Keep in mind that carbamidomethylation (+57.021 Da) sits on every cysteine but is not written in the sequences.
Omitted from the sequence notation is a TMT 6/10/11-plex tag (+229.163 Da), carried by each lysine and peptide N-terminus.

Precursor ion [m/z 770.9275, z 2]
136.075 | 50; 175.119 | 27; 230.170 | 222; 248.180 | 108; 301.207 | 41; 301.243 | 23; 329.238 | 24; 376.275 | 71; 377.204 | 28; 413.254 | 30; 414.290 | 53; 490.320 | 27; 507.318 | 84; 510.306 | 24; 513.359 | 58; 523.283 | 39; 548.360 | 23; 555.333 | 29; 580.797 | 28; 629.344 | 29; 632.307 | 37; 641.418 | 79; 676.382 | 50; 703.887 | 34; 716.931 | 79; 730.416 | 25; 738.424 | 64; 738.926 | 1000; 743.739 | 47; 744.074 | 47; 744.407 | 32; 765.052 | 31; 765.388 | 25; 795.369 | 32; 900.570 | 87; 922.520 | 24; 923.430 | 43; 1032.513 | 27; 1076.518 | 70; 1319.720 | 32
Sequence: M[Oxidation]LEFVGENK 0.90
Mods: oxidation on M1; Monoisotopic mass: 1539.8373 Da; Error: +2.1 ppm; Bond coverage: 5 of 8; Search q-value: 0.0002; Order taken from the database: L2-E3, F4-V5, G6-E7
Labelled peaks: 738.926 is prec-CH4SO(2+), 230.170 is tag ion, 376.275 is y1, 676.382 is y4, 555.333 is b3-CH4SO, 377.204 is b1, 490.320 is y2, 922.520 is y6

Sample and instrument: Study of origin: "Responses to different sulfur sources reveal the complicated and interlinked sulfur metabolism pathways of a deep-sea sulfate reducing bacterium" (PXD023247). Derived from Oceanidesulfovibrio marinus. Sample conditions: run type: fraction series; strain: CS1; material: cells. The digesting enzyme was trypsin. Spectra were recorded on Q Exactive Plus using HCD fragmentation.